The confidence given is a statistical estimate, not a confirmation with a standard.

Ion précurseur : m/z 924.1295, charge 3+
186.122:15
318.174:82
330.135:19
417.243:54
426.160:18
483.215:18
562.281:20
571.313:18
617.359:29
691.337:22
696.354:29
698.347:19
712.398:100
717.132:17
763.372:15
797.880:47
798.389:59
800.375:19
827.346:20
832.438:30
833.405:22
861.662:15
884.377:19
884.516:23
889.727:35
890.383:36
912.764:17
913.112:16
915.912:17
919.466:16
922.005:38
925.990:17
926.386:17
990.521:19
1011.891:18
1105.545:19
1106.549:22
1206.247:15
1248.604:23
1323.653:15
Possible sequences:
  KGDGLQLPAADGAAGSNAADSANTSLVNGK | 90%
Modified residues: none; Molecular formula: C113H188N36O45; Mass error: +5.0 ppm; Explained intensity: 55%; Bond coverage: 10 of 29; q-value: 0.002; Residues whose order the peaks leave open: K1-G2, D3-L7, P8-G12, A13-A18, S21-A22, N23-T24, S25-L26, N28-K30
What each peak is: [(186.122, "b2"), (318.174, "y3"), (417.243, "y4"), (483.215, "int PAADGA"), (562.281, "b12++"), (617.359, "y6"), (696.354, "b16-H2O++"), (712.398, "b7"), (797.880, "b18++"), (798.389, "b18++ iso1"), (832.438, "y8"), (833.405, "b19++"), (990.521, "y10"), (1105.545, "y11"), (1106.549, "b12-NH3"), (1248.604, "b14-NH3")]

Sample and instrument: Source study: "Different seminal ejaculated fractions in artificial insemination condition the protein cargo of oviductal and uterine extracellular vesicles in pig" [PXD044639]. Sample from Sus scrofa domesticus. Sample conditions: strain: Large White x Landrace crossbred sows; time: day 6 after onset of estrus or insemination; method: Agilent 6550 Q-TOF, reversed-phase C18, positive ESI, auto MS/MS. The protein sample was treated with trypsin for digestion. Fragment ions were generated by CID.